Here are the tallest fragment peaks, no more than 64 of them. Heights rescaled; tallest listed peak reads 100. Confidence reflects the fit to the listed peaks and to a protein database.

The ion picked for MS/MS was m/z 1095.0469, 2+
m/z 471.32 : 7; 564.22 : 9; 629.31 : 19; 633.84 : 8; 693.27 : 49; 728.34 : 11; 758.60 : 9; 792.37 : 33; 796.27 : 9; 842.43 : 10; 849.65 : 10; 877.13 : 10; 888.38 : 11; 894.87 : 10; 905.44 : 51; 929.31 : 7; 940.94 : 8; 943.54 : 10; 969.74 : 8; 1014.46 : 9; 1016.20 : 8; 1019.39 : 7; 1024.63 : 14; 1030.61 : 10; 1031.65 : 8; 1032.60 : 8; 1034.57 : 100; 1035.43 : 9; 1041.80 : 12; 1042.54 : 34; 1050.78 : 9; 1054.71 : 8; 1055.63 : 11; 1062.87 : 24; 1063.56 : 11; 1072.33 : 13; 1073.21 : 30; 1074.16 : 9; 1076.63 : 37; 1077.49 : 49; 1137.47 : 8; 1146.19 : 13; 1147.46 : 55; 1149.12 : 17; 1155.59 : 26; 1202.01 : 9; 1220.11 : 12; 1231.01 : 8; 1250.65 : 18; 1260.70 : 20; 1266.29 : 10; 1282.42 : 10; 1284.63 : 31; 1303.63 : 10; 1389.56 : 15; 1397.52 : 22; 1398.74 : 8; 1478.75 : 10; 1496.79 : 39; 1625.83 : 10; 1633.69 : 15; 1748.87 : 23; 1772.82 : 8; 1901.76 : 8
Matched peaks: 1034.57: y_8, 1147.46: y_9, 905.44: y_7, 693.27: y_5, 1496.79: b_13, 1042.54: b_9, 792.37: y_6, 1284.63: b_11, 1155.59: b_10, 1748.87: y_14, 1260.70: y_10, 1633.69: y_13, 888.38: y_7-17, 1625.83: b_14, 1478.75: b_13-18, 1014.46: a_9, 564.22: y_4, 1035.43: y_8 isotope, 1137.47: b_10-18, 1901.76: b_16, 1772.82: b_15, 929.31: b_8
Peptide: IDLVDDEELLELVEM[Oxidation]EIR [0.99]
Chemical formula: C94H157N21O36S; Precursor error: -1.3 ppm; Share of listed intensity explained: 51%; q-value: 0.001; Observed mass: 2188.079 Da

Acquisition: The proteins underwent trypsin digestion. Fragmentation by CID; spectra measured on LTQ Orbitrap Velos. The fragment scans are low resolution (about ±0.5 m/z).